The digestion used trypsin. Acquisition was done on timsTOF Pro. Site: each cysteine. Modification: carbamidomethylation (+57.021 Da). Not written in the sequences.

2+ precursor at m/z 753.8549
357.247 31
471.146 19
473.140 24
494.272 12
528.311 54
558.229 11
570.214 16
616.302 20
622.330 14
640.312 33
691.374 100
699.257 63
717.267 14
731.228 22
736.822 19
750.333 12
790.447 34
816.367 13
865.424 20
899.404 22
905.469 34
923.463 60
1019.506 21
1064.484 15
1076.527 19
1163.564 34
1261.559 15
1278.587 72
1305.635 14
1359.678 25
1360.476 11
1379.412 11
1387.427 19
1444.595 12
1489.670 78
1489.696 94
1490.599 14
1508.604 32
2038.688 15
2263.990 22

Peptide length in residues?
Its length is 14 residues.

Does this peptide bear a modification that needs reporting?
The answer is no.

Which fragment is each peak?
y3 = 357.247, y5 = 528.311, y6 = 691.374, b7-H2O = 699.257, b7 = 717.267, y7 = 790.447, y8 = 905.469, y9 = 1019.506, y10 = 1076.527, y11 = 1163.564, y12-NH3 = 1261.559, y12 = 1278.587

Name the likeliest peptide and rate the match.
{"EVDSGNDVYGNPIK": "99%"}

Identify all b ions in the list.
b7.